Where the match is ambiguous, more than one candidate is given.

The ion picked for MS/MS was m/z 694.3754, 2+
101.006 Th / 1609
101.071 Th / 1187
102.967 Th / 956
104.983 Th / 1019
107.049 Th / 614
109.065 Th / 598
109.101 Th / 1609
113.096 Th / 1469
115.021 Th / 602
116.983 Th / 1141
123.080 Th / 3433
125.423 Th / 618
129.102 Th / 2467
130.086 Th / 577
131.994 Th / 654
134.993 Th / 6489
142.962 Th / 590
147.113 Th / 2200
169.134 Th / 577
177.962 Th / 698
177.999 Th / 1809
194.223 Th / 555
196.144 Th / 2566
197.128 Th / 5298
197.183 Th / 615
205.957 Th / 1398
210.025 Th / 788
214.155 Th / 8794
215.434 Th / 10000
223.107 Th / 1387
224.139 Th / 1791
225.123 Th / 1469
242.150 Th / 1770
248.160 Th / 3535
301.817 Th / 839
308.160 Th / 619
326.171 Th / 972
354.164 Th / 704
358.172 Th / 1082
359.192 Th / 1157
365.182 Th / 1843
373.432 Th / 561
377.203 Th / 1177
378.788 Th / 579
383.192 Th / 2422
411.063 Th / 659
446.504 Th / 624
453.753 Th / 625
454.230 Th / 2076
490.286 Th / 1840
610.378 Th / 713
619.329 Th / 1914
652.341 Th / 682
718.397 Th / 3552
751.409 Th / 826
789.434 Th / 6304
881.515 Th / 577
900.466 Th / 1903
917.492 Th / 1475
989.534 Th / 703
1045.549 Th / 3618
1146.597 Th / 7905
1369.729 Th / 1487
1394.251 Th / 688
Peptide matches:
1. QLTGAQAVELETK, probability 99%
Elemental formula: C59H102N16O22; Monoisotopic mass: 1386.7355 Da; Precursor mass error: +0.6 ppm; Backbone bonds with an ion: 10 of 12; Protein match: ATP synthase subunit delta (atpH, P27180); Protein positions: 136-148
Annotated peaks:
  101.071 a1
  129.102 y1-H2O
  130.086 y1-NH3
  147.113 y1
  214.155 a2
  224.139 b2-H2O
  225.123 b2-NH3
  242.150 b2
  248.160 y2
  326.171 b3-NH3
  358.172 internal-TGAQ
  359.192 y3-H2O
  377.203 y3
  383.192 b4-NH3
  454.230 b5-NH3
  490.286 y4
  619.329 y5
  652.341 b7-H2O
  718.397 y6
  751.409 b8-H2O
  789.434 y7
  900.466 y8-NH3
  917.492 y8
  1045.549 y10
  1146.597 y11

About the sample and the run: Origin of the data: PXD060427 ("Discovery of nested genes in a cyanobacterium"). Sample: Synechocystis sp. PCC 6803. High-density culture, rhamnose induction 24 h, bead lysis, DDM solubilisation, anti-FLAG M2 co-IP, FLAG peptide elution; Lys-C/trypsin digestion, StageTip cleanup; EASY-nLC 1200 C18 36 min gradient, Q Exactive HF DDA top7 HCD. Experimental condition: strain: PCC 6803 wild type; material: cells; genotype: wild type carrying rhamnose-inducible FLAG-tagged protein plasmid; medium: CD medium, high-density cultivation; time: 24 h after rhamnose induction; extract: anti-FLAG co-immunoprecipitation eluate. Protease used: trypsin. Instrument = Q Exactive HF. Fragment peaks have been charge-reduced to 1+ wherever their charge could be determined.